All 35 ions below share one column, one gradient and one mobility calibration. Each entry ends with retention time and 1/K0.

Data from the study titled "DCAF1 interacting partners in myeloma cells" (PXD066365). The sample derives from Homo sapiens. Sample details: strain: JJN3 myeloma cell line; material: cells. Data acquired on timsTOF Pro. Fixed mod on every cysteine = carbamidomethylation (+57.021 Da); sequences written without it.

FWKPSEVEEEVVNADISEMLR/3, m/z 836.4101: 107.9 min, 1/K0 0.949
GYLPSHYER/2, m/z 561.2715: 40.2 min, 1/K0 0.878
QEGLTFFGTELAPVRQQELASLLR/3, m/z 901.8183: 107.2 min, 1/K0 1.008
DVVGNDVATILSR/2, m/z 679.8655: 90.1 min, 1/K0 0.945
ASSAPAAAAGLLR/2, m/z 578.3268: 59.8 min, 1/K0 0.899
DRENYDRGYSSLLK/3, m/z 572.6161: 53.6 min, 1/K0 0.817
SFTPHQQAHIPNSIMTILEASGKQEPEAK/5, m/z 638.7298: 86.5 min, 1/K0 0.893
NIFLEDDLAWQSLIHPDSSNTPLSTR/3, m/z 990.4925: 108.3 min, 1/K0 1.028
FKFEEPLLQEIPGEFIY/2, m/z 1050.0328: 112.2 min, 1/K0 1.193
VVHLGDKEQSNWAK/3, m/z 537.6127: 39.9 min, 1/K0 0.809
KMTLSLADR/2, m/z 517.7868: 45.1 min, 1/K0 0.858
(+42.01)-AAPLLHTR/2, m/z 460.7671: 52.0 min, 1/K0 0.809
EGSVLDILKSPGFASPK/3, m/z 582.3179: 93.9 min, 1/K0 0.871
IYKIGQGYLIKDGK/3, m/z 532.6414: 55.8 min, 1/K0 0.808
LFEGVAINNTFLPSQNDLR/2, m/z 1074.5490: 99.2 min, 1/K0 1.189
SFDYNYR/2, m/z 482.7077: 48.3 min, 1/K0 0.814
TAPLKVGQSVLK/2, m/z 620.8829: 49.6 min, 1/K0 0.960
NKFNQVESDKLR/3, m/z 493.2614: 35.8 min, 1/K0 0.798
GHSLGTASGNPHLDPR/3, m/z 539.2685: 36.6 min, 1/K0 0.856
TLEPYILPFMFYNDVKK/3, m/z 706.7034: 107.9 min, 1/K0 0.977
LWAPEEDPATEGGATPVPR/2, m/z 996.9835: 77.0 min, 1/K0 1.124
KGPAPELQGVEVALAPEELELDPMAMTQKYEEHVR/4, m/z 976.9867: 102.1 min, 1/K0 1.090
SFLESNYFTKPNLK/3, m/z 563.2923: 78.5 min, 1/K0 0.841
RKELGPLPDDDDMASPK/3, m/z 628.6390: 52.8 min, 1/K0 0.858
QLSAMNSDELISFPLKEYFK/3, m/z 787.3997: 104.5 min, 1/K0 1.008
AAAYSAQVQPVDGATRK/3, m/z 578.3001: 41.3 min, 1/K0 0.850
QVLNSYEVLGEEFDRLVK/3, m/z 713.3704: 103.1 min, 1/K0 0.974
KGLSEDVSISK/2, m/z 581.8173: 40.4 min, 1/K0 0.872
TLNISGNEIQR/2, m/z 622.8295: 52.5 min, 1/K0 0.889
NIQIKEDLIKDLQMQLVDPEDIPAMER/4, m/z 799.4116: 106.7 min, 1/K0 0.959
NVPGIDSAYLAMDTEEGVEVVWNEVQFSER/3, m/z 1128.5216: 116.5 min, 1/K0 1.217
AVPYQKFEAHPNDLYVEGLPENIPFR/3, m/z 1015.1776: 94.7 min, 1/K0 1.030
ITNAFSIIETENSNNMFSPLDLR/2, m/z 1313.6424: 109.6 min, 1/K0 1.328
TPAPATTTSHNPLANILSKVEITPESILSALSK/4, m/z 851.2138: 114.8 min, 1/K0 0.907
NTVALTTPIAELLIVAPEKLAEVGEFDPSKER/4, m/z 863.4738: 114.7 min, 1/K0 1.090